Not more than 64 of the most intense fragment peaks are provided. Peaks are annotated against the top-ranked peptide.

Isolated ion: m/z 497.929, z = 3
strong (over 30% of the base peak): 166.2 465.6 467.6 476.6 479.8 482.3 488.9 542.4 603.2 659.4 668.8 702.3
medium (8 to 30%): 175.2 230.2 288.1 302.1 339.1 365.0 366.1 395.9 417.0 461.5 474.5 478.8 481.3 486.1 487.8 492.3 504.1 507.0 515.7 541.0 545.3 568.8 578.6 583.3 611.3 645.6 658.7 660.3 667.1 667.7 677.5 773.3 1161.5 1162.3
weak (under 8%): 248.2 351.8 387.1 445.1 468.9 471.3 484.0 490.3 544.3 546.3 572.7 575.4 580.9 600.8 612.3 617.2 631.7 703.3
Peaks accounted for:
b4: 702.3
b9 2+: 659.4
y2 2+: 166.2
b3: 603.2
b8: 1161.5
b2: 504.1
y1: 175.2
y6 2+: 395.9
y5 2+: 339.1
b4 M+1: 703.3
y7 2+: 445.1
b4 2+: 351.8
Likeliest peptide: (+229.16)-NC(+57.02)VVLGC(+57.02)ERR [99%]
Monoisotopic mass: 1490.7649 Da
Explained intensity: 19%
Backbone bonds with an ion: 6 of 9

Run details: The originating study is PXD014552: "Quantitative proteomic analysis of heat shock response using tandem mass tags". Taxon: Saccharomyces cerevisiae. Yeast proteome changes during the heat shock response were quantified with TMT 2-plex labelling to assess the precision of peptide-level quantitation using multinotch MS3. Each labelled mix combines two conditions, was fractionated by basic-pH reversed-phase chromatography, and was analysed as a series of fractions; three such experiments were run. The sample: run type: fraction series; method: TMT 2-plex, multinotch SPS-MS3, Orbitrap Fusion; fraction: super-fraction 11. Fragment tolerance: 0.5 m/z.